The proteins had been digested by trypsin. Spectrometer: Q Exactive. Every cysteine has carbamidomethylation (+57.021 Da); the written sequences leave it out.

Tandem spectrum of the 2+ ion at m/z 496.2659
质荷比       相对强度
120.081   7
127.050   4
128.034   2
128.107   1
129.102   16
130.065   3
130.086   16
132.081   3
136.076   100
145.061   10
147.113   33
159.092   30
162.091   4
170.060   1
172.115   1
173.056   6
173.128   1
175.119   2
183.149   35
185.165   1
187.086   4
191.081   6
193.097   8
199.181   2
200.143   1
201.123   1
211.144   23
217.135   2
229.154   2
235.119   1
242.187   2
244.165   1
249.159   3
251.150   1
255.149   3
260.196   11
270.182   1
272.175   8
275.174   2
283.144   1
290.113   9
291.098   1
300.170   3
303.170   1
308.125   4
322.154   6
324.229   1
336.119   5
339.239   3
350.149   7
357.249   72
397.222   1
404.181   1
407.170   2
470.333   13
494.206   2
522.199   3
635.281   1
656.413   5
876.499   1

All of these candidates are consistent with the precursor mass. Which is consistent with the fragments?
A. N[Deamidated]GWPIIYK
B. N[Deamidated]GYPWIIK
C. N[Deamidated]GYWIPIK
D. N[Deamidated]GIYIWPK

C. Matched fragment ions of the b and y series: 3 for A, 6 for B, 10 for C and 4 for D.

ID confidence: 99%
Assignments: 147.113 (y1+), 260.196 (y2+), 357.249 (y3+), 470.333 (y4+), 656.413 (y5+), 876.499 (y7+), 173.056 (b2+), 336.119 (b3+), 522.199 (b4+), 635.281 (b5+), 129.102 (y1-H2O+), 130.086 (y1-NH3+), 242.187 (y2-H2O+), 339.239 (y3-H2O+), 145.061 (a2+), 308.125 (a3+), 494.206 (a4+), 183.149 (internal-IP-CO), 211.144 (internal-IP), 272.175 (internal-WI-CO), 300.170 (internal-WI), 322.154 (internal-YW-CO), 324.229 (internal-IPI), 350.149 (internal-YW), 397.222 (internal-WIP), 407.170 (internal-GYW), 136.076 (imm Y), 159.092 (imm W)